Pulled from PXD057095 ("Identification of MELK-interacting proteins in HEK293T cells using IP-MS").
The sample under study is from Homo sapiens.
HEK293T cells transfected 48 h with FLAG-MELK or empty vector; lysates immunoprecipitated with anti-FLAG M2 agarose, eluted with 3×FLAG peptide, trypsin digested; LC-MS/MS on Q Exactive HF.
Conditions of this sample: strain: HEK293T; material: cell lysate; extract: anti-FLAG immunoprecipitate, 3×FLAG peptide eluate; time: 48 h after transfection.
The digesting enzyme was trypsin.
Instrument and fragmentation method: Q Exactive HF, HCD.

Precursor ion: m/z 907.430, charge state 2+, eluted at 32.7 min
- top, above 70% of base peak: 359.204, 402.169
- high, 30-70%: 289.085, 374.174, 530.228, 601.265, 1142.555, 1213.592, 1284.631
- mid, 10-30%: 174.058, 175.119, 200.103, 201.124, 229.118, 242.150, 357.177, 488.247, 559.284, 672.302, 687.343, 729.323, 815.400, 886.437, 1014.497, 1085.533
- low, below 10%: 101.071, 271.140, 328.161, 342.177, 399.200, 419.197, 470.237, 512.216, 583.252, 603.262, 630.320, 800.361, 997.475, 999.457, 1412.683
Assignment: [Acetyl]-MDLQAAGAQAQGAAEPSR
Chance of being right: 0.99
Mods: acetylation on the N-terminus
Formula: C73H120N24O28S
Bonds covered: 16 of 17
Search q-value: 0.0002
Protein match: Coordinator of PRMT5 and differentiation stimulator (COPRS, Q9NQ92)
Peak labels: 101.071 (Imm-Q), 174.058 (b1), 175.119 (y1), 200.103 (internal-QA), 201.124 (internal-DL-CO), 229.118 (internal-DL), 242.150 (internal-LQ), 271.140 (internal-QAA), 289.085 (b2), 328.161 (internal-QAQ), 342.177 (y3-NH3), 357.177 (internal-DLQ), 359.204 (y3), 374.174 (a3), 399.200 (internal-AQAQ), 402.169 (b3), 470.237 (y4-H2O), 488.247 (y4), 512.216 (b4-H2O), 530.228 (b4), 559.284 (y5), 583.252 (b5-H2O), 601.265 (b5), 630.320 (y6), 672.302 (b6), 687.343 (y7), 729.323 (b7), 800.361 (b8), 815.400 (y8), 886.437 (y9), 997.475 (y10-NH3), 999.457 (b10), 1014.497 (y10), 1085.533 (y11), 1142.555 (y12), 1213.592 (y13), 1284.631 (y14), 1412.683 (y15)